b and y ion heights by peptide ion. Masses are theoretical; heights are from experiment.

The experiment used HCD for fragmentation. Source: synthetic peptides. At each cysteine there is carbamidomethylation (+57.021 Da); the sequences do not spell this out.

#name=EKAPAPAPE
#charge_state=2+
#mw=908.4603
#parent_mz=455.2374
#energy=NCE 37
# M/Z	Abundance	Ion
148.060	2	y1
245.113	100	y2
258.145	3	b2
316.150	2	y3
329.182	7	b3
413.203	2	y4
426.235	9	b4
497.272	9	b5
594.325	1	b6
665.362	3	b7
END

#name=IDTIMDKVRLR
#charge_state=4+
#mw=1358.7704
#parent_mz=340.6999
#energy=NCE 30
# M/Z	Abundance	Ion
175.119	12	y1
229.118	3	b2
272.190	1	y4²⁺
288.203	4	y2
330.166	2	b3
336.237	47	y5²⁺
344.211	3	y8³⁺
393.751	22	y6²⁺
459.271	100	y7²⁺
515.813	61	y8²⁺
543.373	3	y4
566.337	4	y9²⁺
786.494	1	y6
END

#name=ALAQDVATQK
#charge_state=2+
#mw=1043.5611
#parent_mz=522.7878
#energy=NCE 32
# M/Z	Abundance	Ion
147.113	5	y1
185.128	78	b2
256.166	12	b3
275.171	8	y2
376.219	22	y3
384.224	1	b4
395.209	7	y7²⁺
430.727	6	y8²⁺
447.256	25	y4
487.269	3	y9²⁺
499.251	2	b5
546.325	21	y5
661.352	63	y6
789.410	35	y7
860.447	100	y8
973.531	2	y9
END

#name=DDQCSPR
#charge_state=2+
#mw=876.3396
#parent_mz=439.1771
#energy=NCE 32
# M/Z	Abundance	Ion
175.119	18	y1
231.061	29	b2
272.172	47	y2
359.120	7	b3
359.204	63	y3
519.234	100	y4
647.293	47	y5
END

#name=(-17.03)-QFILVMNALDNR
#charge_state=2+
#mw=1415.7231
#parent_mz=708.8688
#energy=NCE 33
# M/Z	Abundance	Ion
175.119	9	y1
259.108	3	b2
289.162	100	y2
372.192	88	b3
404.189	27	y3
485.276	66	b4
517.273	15	y4
584.344	17	b5
588.310	15	y5
702.353	35	y6
833.393	97	y7
900.465	11	b8
932.462	37	y8
1045.546	13	y9
END

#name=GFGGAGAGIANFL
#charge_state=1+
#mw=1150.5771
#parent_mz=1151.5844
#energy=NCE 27
# M/Z	Abundance	Ion
262.119	12	b3
279.170	17	y2
390.177	19	b5
393.213	19	y3
464.250	17	y4
518.236	28	b7
575.257	40	b8
577.334	10	y5
634.356	34	y6
688.341	92	b9
705.393	34	y7
759.378	86	b10
762.414	42	y8
833.452	14	y9
873.421	43	b11
947.495	30	y11
1020.490	100	b12
END

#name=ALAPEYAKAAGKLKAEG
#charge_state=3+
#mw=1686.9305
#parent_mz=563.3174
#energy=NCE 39
# M/Z	Abundance	Ion
185.128	100	b2
256.166	8	b3
276.119	3	y3
404.214	15	y4
486.795	8	y10²⁺
517.298	9	y5
522.314	8	y11²⁺
603.846	14	y12²⁺
668.367	17	y13²⁺
702.414	13	y7
716.893	18	y14²⁺
752.412	11	y15²⁺
773.452	14	y8
844.489	23	y9
972.584	9	y10
1043.621	7	y11
1206.684	8	y12
END

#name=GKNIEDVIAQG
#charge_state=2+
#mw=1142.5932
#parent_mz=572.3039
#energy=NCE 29
# M/Z	Abundance	Ion
186.124	16	b2
204.098	90	y2
275.135	57	y3
300.167	5	b3
378.698	9	b7²⁺
388.219	12	y4
413.251	23	b4
435.240	16	b8²⁺
470.759	14	b9²⁺
487.287	4	y5
534.788	1	b10²⁺
542.293	21	b5
602.314	1	y6
657.320	20	b6
731.357	2	y7
756.389	100	b7
869.473	91	b8
940.510	55	b9
END

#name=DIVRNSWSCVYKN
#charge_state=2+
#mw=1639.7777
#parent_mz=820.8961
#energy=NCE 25
# M/Z	Abundance	Ion
261.156	100	y2
424.219	67	y3
609.290	17	b10²⁺
754.869	33	b12²⁺
763.383	50	y12²⁺
871.442	33	b7
958.474	17	b8
1118.505	33	b9
1217.573	100	b10
1380.636	67	b11
END

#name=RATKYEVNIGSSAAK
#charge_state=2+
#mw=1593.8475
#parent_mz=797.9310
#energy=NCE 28
# M/Z	Abundance	Ion
147.113	61	y1
218.150	96	y2
289.187	48	y3
376.219	39	y4
457.288	24	b4
463.251	24	y5
520.273	100	y6
633.357	35	y7
653.841	21	b12²⁺
689.360	45	b13²⁺
724.878	79	b14²⁺
747.400	38	y8
749.394	56	b6
848.462	35	b7
962.505	32	b8
1075.589	77	b9
1377.712	44	b13
1448.749	41	b14
END